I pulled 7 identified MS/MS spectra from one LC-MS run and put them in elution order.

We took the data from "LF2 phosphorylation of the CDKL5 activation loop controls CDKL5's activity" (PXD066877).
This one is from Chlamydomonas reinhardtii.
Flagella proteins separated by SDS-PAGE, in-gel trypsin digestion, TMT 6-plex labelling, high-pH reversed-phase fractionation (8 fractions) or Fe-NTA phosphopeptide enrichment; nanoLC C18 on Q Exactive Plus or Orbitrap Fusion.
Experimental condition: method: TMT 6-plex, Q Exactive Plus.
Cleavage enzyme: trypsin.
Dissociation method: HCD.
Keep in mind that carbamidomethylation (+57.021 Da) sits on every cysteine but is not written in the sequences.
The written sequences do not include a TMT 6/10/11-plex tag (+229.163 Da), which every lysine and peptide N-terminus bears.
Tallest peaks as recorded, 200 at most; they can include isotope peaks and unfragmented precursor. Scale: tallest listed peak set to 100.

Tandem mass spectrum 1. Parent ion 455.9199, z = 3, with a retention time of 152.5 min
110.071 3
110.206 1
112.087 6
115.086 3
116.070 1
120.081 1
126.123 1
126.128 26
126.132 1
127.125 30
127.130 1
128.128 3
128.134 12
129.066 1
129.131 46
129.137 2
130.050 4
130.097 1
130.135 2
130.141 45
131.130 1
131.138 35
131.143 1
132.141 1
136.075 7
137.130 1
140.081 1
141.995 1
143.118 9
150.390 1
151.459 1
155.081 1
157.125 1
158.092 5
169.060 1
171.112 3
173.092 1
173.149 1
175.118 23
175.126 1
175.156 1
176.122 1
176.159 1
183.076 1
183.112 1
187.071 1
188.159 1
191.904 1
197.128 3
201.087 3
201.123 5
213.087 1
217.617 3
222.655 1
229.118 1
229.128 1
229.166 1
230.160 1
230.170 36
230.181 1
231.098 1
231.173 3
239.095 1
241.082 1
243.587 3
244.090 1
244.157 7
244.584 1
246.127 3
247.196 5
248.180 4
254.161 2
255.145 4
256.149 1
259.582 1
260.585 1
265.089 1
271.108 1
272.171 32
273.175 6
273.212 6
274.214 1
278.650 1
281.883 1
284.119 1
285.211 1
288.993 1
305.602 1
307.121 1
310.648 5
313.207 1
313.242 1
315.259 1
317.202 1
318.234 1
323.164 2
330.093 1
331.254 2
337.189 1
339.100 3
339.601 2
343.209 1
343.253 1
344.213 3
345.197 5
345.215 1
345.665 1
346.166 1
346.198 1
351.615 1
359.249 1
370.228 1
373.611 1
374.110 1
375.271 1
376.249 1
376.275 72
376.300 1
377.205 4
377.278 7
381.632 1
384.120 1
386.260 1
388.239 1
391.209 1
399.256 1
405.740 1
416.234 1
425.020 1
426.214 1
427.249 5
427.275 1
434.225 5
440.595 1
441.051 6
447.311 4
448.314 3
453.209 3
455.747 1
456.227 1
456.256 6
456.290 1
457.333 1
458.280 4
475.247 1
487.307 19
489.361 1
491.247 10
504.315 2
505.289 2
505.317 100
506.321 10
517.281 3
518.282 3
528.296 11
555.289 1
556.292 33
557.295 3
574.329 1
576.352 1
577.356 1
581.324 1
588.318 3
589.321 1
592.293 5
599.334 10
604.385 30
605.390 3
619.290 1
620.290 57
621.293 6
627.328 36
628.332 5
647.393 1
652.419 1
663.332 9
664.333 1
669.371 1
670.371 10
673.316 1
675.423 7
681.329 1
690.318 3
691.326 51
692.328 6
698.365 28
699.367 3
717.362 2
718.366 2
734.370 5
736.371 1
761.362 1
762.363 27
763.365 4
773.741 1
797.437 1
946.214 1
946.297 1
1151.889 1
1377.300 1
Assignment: M[Oxidation]GGEAAVEK
Reliability: confident
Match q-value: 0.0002
Observed mass: 1364.738 Da
Peak labels: 376.275 -> y1+, 505.317 -> y2+, 604.385 -> y3+, 675.423 -> y4+, 377.205 -> b1+, 434.225 -> b2+, 491.247 -> b3+, 620.290 -> b4+, 691.326 -> b5+, 762.363 -> b6+, 359.249 -> y1-NH3+, 487.307 -> y2-H2O+, 244.157 -> y2-H2O++, 370.228 -> b2-CH4SO+, 427.249 -> b3-CH4SO+, 556.292 -> b4-CH4SO+, 627.328 -> b5-CH4SO+, 673.316 -> b5-H2O+, 698.365 -> b6-CH4SO+, 797.437 -> b7-CH4SO+, 592.293 -> a4+, 663.332 -> a5+, 734.370 -> a6+, 143.118 -> int. AV-CO, 169.060 -> int. GE-H2O, 171.112 -> int. AV, 173.092 -> int. EA-CO, 183.076 -> int. EA-H2O, 187.071 -> int. GE, 201.087 -> int. EA, 201.123 -> int. VE-CO, 229.118 -> int. VE, 244.090 -> int. GGE, 230.170 -> intact tag, 126.123 -> reporter ion, 126.128 -> reporter ion, 126.132 -> reporter ion, 127.125 -> reporter ion, 127.130 -> reporter ion, 128.128 -> reporter ion, 128.134 -> reporter ion, 129.131 -> reporter ion, 129.137 -> reporter ion, 130.135 -> reporter ion, 130.141 -> reporter ion, 131.138 -> reporter ion, 131.143 -> reporter ion, 132.141 -> reporter ion M+1, 231.173 -> intact tag M+1, 377.278 -> y1+ M+1, 506.321 -> y2+ M+1, 557.295 -> b4-CH4SO+ M+1, 605.390 -> y3+ M+1, 621.293 -> b4+ M+1, 628.332 -> b5-CH4SO+ M+1, 664.333 -> a5+ M+1, 692.328 -> b5+ M+1, 699.367 -> b6-CH4SO+ M+1, 763.365 -> b6+ M+1

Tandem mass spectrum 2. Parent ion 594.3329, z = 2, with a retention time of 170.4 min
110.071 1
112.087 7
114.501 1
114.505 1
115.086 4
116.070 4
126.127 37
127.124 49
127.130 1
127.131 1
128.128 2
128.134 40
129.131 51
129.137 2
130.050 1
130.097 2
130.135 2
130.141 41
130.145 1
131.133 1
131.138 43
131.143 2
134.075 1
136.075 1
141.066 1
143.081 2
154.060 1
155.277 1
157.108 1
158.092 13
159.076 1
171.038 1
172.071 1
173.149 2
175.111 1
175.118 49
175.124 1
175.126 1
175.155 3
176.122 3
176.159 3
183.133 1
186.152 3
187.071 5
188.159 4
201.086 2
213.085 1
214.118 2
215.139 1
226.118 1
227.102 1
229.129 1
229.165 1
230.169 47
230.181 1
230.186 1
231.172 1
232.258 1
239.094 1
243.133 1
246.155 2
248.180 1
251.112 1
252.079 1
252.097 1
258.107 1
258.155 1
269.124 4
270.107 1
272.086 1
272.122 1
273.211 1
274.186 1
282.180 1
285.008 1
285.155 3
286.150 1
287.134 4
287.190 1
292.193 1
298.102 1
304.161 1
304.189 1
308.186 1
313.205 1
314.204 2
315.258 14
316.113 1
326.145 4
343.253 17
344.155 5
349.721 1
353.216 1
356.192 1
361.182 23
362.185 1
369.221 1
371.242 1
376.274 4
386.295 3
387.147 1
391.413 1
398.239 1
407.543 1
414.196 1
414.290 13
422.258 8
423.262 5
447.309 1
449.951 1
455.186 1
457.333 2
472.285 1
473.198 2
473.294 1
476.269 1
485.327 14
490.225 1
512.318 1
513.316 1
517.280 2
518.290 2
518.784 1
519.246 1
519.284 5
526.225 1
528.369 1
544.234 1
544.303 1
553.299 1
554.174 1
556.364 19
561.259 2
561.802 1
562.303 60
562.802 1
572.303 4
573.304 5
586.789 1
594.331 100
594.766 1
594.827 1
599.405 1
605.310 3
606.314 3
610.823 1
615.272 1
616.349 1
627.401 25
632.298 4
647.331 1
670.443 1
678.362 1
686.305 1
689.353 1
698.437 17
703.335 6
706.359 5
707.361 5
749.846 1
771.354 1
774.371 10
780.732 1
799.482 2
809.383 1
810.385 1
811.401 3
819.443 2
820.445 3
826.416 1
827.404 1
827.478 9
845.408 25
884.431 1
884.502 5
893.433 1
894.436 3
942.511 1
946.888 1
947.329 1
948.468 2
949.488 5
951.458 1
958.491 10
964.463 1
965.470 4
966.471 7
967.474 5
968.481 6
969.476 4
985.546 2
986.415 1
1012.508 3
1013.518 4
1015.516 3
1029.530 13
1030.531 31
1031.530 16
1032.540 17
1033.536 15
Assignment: LAAAAAEGER
Reliability: confident
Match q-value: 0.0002
Observed mass: 1186.651 Da
Peak labels: 175.118 -> y1+, 304.161 -> y2+, 361.182 -> y3+, 490.225 -> y4+, 561.259 -> y5+, 632.298 -> y6+, 703.335 -> y7+, 774.371 -> y8+, 845.408 -> y9+, 343.253 -> b1+, 414.290 -> b2+, 485.327 -> b3+, 556.364 -> b4+, 627.401 -> b5+, 698.437 -> b6+, 827.478 -> b7+, 884.502 -> b8+, 157.108 -> y1-H2O+, 158.092 -> y1-NH3+, 286.150 -> y2-H2O+, 287.134 -> y2-NH3+, 344.155 -> y3-NH3+, 473.198 -> y4-NH3+, 544.234 -> y5-NH3+, 615.272 -> y6-NH3+, 686.305 -> y7-NH3+, 827.404 -> y9-H2O+, 315.258 -> a1+, 386.295 -> a2+, 457.333 -> a3+, 528.369 -> a4+, 599.405 -> a5+, 670.443 -> a6+, 799.482 -> a7+, 594.331 -> parent++, 115.086 -> int. AA-CO, 143.081 -> int. AA, 159.076 -> int. EG-CO, 187.071 -> int. EG, 201.086 -> int. AE, 214.118 -> int. AAA, 258.107 -> int. AEG, 272.122 -> int. AAE, 285.155 -> int. AAAA, 298.102 -> int. EGE-H2O, 316.113 -> int. EGE, 387.147 -> int. AEGE, 112.087 -> imm(R-NH3), 230.169 -> intact tag, 126.127 -> reporter ion, 127.124 -> reporter ion, 127.130 -> reporter ion, 127.131 -> reporter ion, 128.128 -> reporter ion, 128.134 -> reporter ion, 129.131 -> reporter ion, 129.137 -> reporter ion, 130.135 -> reporter ion, 130.141 -> reporter ion, 130.145 -> reporter ion, 131.133 -> reporter ion, 131.138 -> reporter ion, 131.143 -> reporter ion, 231.172 -> intact tag M+1, 362.185 -> y3+ M+1, 594.827 -> parent++ M+1

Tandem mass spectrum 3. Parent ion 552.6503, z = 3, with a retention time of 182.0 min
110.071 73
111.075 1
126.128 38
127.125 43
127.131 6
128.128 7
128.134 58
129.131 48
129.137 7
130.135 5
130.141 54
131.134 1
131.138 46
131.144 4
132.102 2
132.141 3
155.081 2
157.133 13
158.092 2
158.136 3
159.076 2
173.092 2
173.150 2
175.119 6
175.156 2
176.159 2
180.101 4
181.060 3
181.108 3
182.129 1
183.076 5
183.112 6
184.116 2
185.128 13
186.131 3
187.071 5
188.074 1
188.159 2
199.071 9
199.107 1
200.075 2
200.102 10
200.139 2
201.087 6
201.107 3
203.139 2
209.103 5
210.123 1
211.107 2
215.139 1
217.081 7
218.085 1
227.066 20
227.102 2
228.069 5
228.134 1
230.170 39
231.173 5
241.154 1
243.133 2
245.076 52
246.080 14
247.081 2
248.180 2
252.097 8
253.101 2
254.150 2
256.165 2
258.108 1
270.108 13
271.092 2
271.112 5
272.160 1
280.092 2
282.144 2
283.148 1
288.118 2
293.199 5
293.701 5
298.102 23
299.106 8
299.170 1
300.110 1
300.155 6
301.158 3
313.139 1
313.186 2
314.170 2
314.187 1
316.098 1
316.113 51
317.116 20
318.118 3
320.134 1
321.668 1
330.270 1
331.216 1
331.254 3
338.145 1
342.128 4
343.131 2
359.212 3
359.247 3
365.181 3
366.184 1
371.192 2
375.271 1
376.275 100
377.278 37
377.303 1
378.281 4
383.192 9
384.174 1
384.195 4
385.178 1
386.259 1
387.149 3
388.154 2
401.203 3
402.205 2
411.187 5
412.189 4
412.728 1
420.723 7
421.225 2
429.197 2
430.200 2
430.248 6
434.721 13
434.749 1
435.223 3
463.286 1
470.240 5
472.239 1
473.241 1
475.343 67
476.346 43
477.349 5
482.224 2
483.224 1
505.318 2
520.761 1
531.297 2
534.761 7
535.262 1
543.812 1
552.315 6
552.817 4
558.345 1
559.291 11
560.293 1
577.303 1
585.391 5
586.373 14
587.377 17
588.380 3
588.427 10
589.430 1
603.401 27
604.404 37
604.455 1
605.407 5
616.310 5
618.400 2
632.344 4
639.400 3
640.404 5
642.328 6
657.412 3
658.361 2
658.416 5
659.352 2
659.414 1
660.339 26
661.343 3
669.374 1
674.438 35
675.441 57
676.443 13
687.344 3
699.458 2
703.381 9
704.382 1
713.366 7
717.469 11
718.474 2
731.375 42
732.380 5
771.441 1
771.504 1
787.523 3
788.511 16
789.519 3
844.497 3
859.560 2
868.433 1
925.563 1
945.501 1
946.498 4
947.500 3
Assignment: EAETAHAELVK
Reliability: confident
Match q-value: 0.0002
Observed mass: 1654.929 Da
Peak labels: 376.275 -> y1+, 475.343 -> y2+, 588.427 -> y3+, 717.469 -> y4+, 788.511 -> y5+, 925.563 -> y6+, 463.286 -> y6++, 359.212 -> b1+, 430.248 -> b2+, 559.291 -> b3+, 660.339 -> b4+, 731.375 -> b5+, 868.433 -> b6+, 434.721 -> b6++, 470.240 -> b7++, 534.761 -> b8++, 359.247 -> y1-NH3+, 699.458 -> y4-H2O+, 642.328 -> b4-H2O+, 713.366 -> b5-H2O+, 331.216 -> a1+, 531.297 -> a3+, 632.344 -> a4+, 703.381 -> a5+, 314.170 -> int. AEL, 320.134 -> int. HAE-H2O, 338.145 -> int. HAE, 110.071 -> imm(H), 230.170 -> intact tag, 126.128 -> reporter ion, 127.125 -> reporter ion, 127.131 -> reporter ion, 128.128 -> reporter ion, 128.134 -> reporter ion, 129.131 -> reporter ion, 129.137 -> reporter ion, 130.135 -> reporter ion, 130.141 -> reporter ion, 131.134 -> reporter ion, 131.138 -> reporter ion, 131.144 -> reporter ion, 111.075 -> imm(H) M+1, 132.141 -> reporter ion M+1, 231.173 -> intact tag M+1, 377.278 -> y1+ M+1, 378.281 -> y1+ M+2, 435.223 -> b6++ M+1, 476.346 -> y2+ M+1, 477.349 -> y2+ M+2, 535.262 -> b8++ M+1, 560.293 -> b3+ M+1, 589.430 -> y3+ M+1, 661.343 -> b4+ M+1, 704.382 -> a5+ M+1, 718.474 -> y4+ M+1, 732.380 -> b5+ M+1, 789.519 -> y5+ M+1

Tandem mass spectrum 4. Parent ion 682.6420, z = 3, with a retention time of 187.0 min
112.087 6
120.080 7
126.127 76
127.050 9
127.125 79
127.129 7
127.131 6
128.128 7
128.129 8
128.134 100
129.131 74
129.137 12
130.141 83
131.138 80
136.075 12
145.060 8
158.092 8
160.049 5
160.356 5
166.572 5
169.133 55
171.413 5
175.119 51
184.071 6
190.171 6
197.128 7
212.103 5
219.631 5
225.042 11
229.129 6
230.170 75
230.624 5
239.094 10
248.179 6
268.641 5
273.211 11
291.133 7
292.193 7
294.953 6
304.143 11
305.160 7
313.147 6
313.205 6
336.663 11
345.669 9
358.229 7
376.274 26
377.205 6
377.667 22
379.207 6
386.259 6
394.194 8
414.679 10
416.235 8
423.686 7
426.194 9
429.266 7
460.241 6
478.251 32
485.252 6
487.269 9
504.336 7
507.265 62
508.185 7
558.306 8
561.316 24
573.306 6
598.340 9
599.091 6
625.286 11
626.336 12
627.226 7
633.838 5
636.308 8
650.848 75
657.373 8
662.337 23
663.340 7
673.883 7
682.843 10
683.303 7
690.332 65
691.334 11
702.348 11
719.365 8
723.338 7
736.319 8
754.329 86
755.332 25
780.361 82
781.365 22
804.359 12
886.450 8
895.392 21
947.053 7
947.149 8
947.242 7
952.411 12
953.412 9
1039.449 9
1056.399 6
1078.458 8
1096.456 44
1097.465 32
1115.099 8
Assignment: M[Oxidation]TM[Oxidation]EPVGSGDGSEGAGFR
Reliability: confident
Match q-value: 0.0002
Observed mass: 2044.904 Da
Peak labels: 175.119 -> y1+, 379.207 -> y3+, 507.265 -> y5+, 636.308 -> y6+, 723.338 -> y7+, 780.361 -> y8+, 895.392 -> y9+, 952.411 -> y10+, 1039.449 -> y11+, 1096.456 -> y12+, 377.205 -> b1+, 478.251 -> b2+, 625.286 -> b3+, 754.329 -> b4+, 158.092 -> y1-NH3+, 305.160 -> y2-NH3+, 1078.458 -> y12-H2O+, 460.241 -> b2-H2O+, 690.332 -> b4-CH4SO+, 736.319 -> b4-H2O+, 886.450 -> b6-CH4SO+, 112.087 -> imm(R-NH3), 120.080 -> imm(F), 230.170 -> intact tag, 126.127 -> reporter ion, 127.125 -> reporter ion, 127.129 -> reporter ion, 127.131 -> reporter ion, 128.128 -> reporter ion, 128.129 -> reporter ion, 128.134 -> reporter ion, 129.131 -> reporter ion, 129.137 -> reporter ion, 130.141 -> reporter ion, 131.138 -> reporter ion, 691.334 -> b4-CH4SO+ M+1, 755.332 -> b4+ M+1, 781.365 -> y8+ M+1, 953.412 -> y10+ M+1, 1097.465 -> y12+ M+1

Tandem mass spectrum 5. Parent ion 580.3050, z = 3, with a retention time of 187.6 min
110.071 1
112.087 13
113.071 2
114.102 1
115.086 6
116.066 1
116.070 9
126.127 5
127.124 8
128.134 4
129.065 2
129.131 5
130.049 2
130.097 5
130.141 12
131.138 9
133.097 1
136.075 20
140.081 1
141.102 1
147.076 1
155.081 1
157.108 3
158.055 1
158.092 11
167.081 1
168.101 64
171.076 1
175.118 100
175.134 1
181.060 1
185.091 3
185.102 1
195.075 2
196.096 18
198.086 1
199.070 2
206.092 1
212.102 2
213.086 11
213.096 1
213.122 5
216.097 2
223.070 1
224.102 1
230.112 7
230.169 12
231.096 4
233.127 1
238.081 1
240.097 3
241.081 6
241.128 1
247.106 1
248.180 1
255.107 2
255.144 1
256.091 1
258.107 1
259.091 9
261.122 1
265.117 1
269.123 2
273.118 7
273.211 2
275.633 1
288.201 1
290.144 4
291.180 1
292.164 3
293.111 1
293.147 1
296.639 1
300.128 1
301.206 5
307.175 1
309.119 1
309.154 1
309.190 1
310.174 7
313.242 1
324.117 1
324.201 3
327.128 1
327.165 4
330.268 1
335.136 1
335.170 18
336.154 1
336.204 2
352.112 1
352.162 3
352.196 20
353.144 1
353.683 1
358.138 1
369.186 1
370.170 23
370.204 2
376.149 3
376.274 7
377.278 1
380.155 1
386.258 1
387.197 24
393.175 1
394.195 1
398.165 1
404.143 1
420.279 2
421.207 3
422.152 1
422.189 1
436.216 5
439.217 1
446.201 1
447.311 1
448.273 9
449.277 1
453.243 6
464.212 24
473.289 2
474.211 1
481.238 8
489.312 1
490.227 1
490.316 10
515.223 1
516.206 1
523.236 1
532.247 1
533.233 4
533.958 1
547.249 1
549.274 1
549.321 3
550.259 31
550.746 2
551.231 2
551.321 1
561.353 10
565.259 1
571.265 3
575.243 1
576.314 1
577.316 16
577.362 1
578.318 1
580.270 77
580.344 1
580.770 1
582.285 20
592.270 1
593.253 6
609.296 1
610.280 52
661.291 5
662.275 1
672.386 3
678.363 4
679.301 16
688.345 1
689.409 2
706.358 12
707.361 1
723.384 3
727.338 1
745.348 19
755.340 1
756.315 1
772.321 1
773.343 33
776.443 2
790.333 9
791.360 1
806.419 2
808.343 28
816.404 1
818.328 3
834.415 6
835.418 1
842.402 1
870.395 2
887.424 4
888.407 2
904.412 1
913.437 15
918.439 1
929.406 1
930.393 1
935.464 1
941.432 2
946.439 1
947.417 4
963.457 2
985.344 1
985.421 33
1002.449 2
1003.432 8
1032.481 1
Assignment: AFEEQESQANK
Reliability: probable
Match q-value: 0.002
Observed mass: 1737.893 Da
Peak labels: 376.274 -> y1+, 490.316 -> y2+, 561.353 -> y3+, 689.409 -> y4+, 776.443 -> y5+, 453.243 -> y6++, 301.206 -> b1+, 448.273 -> b2+, 577.316 -> b3+, 706.358 -> b4+, 834.415 -> b5+, 963.457 -> b6+, 473.289 -> y2-NH3+, 672.386 -> y4-NH3+, 688.345 -> b4-H2O+, 816.404 -> b5-H2O+, 946.439 -> b6-NH3+, 1032.481 -> b7-H2O+, 273.211 -> a1+, 420.279 -> a2+, 549.321 -> a3+, 678.363 -> a4+, 806.419 -> a5+, 935.464 -> a6+, 230.169 -> intact tag, 126.127 -> reporter ion, 127.124 -> reporter ion, 128.134 -> reporter ion, 129.131 -> reporter ion, 130.141 -> reporter ion, 131.138 -> reporter ion, 377.278 -> y1+ M+1, 449.277 -> b2+ M+1, 578.318 -> b3+ M+1, 707.361 -> b4+ M+1, 835.418 -> b5+ M+1

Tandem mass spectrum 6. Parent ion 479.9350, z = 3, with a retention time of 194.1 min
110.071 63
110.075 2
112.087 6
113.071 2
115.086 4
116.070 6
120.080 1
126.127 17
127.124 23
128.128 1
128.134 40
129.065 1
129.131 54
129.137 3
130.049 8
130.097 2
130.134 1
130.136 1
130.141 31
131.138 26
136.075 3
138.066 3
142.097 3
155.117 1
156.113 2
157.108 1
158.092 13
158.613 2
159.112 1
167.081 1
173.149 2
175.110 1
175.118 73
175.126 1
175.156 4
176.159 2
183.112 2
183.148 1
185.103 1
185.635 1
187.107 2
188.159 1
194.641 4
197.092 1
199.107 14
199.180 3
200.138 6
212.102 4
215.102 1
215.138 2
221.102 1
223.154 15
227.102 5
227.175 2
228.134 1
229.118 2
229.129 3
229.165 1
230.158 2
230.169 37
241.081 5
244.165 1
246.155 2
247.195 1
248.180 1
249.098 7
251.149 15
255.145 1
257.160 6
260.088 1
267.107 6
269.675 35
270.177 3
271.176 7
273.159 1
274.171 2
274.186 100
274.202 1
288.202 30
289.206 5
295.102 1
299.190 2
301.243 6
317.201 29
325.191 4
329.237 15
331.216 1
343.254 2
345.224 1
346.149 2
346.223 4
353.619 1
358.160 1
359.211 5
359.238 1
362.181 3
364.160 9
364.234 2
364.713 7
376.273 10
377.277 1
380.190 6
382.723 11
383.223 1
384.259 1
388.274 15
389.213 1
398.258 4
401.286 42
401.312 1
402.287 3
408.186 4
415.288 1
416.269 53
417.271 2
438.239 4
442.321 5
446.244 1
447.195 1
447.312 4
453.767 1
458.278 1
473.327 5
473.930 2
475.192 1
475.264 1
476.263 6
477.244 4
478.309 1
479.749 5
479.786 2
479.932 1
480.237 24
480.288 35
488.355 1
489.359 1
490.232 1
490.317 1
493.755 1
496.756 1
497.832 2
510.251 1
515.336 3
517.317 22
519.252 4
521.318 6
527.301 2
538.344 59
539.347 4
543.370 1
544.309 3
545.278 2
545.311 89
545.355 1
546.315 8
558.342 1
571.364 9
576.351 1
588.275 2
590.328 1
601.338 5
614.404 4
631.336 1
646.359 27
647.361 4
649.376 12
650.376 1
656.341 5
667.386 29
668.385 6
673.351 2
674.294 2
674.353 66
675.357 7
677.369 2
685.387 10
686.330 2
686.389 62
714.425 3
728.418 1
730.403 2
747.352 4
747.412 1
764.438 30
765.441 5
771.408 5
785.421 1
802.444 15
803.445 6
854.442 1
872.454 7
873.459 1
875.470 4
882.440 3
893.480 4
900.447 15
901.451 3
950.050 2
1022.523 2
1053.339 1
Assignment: SVEEPEHILR
Reliability: confident
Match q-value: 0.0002
Observed mass: 1436.783 Da
Peak labels: 175.118 -> y1+, 288.202 -> y2+, 401.286 -> y3+, 538.344 -> y4+, 269.675 -> y4++, 667.386 -> y5+, 764.438 -> y6+, 382.723 -> y6++, 893.480 -> y7+, 1022.523 -> y8+, 317.201 -> b1+, 416.269 -> b2+, 545.311 -> b3+, 674.353 -> b4+, 771.408 -> b5+, 900.447 -> b6+, 519.252 -> b7++, 157.108 -> y1-H2O+, 158.092 -> y1-NH3+, 271.176 -> y2-NH3+, 384.259 -> y3-NH3+, 521.318 -> y4-NH3+, 649.376 -> y5-H2O+, 325.191 -> y5-H2O++, 747.412 -> y6-NH3+, 875.470 -> y7-H2O+, 438.239 -> y7-H2O++, 398.258 -> b2-H2O+, 527.301 -> b3-H2O+, 656.341 -> b4-H2O+, 882.440 -> b6-H2O+, 510.251 -> b7-H2O++, 388.274 -> a2+, 517.317 -> a3+, 646.359 -> a4+, 872.454 -> a6+, 473.930 -> parent-H2O+++, 479.932 -> parent+++, 199.107 -> int. EP-CO, 199.180 -> int. IL-CO, 223.154 -> int. HI-CO, 227.102 -> int. EP, 227.175 -> int. IL, 229.118 -> int. VE, 249.098 -> int. EH-H2O, 251.149 -> int. HI, 267.107 -> int. EH, 346.149 -> int. PEH-H2O, 358.160 -> int. VEE, 362.181 -> int. EHI-H2O, 364.160 -> int. PEH, 364.234 -> int. HIL, 380.190 -> int. EHI, 477.244 -> int. PEHI, 590.328 -> int. PEHIL, 110.071 -> imm(H), 112.087 -> imm(R-NH3), 230.169 -> intact tag, 126.127 -> reporter ion, 127.124 -> reporter ion, 128.128 -> reporter ion, 128.134 -> reporter ion, 129.131 -> reporter ion, 129.137 -> reporter ion, 130.134 -> reporter ion, 130.136 -> reporter ion, 130.141 -> reporter ion, 131.138 -> reporter ion, 270.177 -> y4++ M+1, 289.206 -> y2+ M+1, 383.223 -> y6++ M+1, 402.287 -> y3+ M+1, 417.271 -> b2+ M+1, 539.347 -> y4+ M+1, 546.315 -> b3+ M+1, 647.361 -> a4+ M+1, 650.376 -> y5-H2O+ M+1, 668.385 -> y5+ M+1, 675.357 -> b4+ M+1, 765.441 -> y6+ M+1, 873.459 -> a6+ M+1, 901.451 -> b6+ M+1

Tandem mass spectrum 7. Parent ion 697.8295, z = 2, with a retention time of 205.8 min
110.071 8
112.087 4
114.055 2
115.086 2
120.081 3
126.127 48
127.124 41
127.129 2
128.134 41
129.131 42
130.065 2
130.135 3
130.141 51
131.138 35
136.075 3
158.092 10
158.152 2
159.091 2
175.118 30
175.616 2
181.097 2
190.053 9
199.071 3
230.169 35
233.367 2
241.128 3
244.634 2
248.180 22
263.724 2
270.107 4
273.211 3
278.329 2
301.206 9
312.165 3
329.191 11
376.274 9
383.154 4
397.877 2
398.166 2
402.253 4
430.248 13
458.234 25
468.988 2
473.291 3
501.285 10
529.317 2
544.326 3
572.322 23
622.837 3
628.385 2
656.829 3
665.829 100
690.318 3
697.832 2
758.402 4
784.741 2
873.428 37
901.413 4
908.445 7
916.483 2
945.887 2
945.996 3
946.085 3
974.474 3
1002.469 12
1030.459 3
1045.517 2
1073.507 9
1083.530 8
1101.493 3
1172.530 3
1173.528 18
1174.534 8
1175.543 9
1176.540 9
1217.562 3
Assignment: AEAAWDEAM[Oxidation]R
Reliability: confident
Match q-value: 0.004
Observed mass: 1393.644 Da
Peak labels: 175.118 -> y1+, 301.206 -> b1+, 430.248 -> b2+, 501.285 -> b3+, 572.322 -> b4+, 758.402 -> b5+, 873.428 -> b6+, 1002.469 -> b7+, 1073.507 -> b8+, 158.092 -> y1-NH3+, 329.191 -> y3-CH4SO+, 458.234 -> y4-CH4SO+, 901.413 -> y8-CH4SO+, 1030.459 -> y9-CH4SO+, 273.211 -> a1+, 402.253 -> a2+, 473.291 -> a3+, 544.326 -> a4+, 974.474 -> a7+, 1045.517 -> a8+, 665.829 -> parent-CH4SO++, 697.832 -> parent++, 112.087 -> imm(R-NH3), 159.091 -> imm(W), 230.169 -> intact tag, 126.127 -> reporter ion, 127.124 -> reporter ion, 127.129 -> reporter ion, 128.134 -> reporter ion, 129.131 -> reporter ion, 130.135 -> reporter ion, 130.141 -> reporter ion, 131.138 -> reporter ion